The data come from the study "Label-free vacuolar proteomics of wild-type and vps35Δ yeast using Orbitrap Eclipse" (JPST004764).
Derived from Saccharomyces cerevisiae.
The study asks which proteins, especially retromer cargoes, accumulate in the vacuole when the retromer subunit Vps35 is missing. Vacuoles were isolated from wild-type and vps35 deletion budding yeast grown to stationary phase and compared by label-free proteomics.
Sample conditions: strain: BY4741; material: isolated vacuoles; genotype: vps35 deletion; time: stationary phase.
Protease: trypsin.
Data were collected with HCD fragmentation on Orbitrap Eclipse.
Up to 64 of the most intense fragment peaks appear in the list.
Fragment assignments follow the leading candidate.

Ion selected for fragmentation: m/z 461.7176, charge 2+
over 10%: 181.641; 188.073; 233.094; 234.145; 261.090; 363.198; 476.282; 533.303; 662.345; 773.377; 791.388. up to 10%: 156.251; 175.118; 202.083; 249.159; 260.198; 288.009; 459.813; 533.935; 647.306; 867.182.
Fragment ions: {"y1": 175.12, "a2": 233.09, "b2": 261.09, "y3": 363.20, "y4": 476.28, "y5": 533.30, "y6": 662.35, "y7-H2O": 773.38, "y7": 791.39}
Peptide call: MEEGLSTR, probability 0.99
Mods: none
Formula: C36H63N11O15S
Calculated monoisotopic mass: 921.4226 Da
Precursor error: -2.1 ppm
Share of listed intensity explained: 74%
Bond coverage: 6 of 7
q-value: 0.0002
Protein's organism: Saccharomyces cerevisiae
Observed mass: 921.421 Da
Termini: one end was not made by the enzyme
Stretches of unproven order: S6-T7